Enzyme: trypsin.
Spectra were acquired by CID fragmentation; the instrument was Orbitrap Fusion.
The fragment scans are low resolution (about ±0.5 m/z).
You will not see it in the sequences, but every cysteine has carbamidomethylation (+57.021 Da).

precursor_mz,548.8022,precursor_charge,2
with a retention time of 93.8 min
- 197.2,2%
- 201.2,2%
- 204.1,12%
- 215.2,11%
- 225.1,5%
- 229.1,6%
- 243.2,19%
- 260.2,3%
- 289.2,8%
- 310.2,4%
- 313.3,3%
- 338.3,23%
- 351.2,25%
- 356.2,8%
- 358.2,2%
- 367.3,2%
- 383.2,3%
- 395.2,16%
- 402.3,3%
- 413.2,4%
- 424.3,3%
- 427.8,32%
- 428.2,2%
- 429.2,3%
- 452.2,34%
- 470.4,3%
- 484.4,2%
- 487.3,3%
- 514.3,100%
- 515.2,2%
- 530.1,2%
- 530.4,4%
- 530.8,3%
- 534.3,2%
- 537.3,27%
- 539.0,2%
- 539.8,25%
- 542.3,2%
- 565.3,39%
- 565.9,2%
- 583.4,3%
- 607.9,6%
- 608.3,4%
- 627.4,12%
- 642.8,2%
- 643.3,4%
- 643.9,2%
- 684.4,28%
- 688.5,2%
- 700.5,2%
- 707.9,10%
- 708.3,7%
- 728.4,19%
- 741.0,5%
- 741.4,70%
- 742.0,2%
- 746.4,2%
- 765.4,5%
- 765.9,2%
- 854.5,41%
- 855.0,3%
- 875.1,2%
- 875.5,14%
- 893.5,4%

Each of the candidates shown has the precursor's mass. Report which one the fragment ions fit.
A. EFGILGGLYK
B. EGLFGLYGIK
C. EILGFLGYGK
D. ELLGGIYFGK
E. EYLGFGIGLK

D (ELLGGIYFGK).

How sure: firm
Interpreted peaks:
y2 +GK	204.1
y3 +F	351.2
y4 +Y	514.3
y5 +I	627.4
y6 +G	684.4
y7 +G	741.4
y8 +L	854.5
y8++	427.8
b2 +EL	243.2
b3 +L	356.2
b4 +G	413.2
b5 +G	470.4
b6 +I	583.4
b7 +Y	746.4
b8 +F	893.5
b2-H2O	225.1
b3-H2O	338.3
b4-H2O	395.2
b5-H2O	452.2
b6-H2O	565.3
b7-H2O	728.4
b8-H2O	875.5
a2	215.2
precursor-H2O++	539.8
y4 isotope	515.2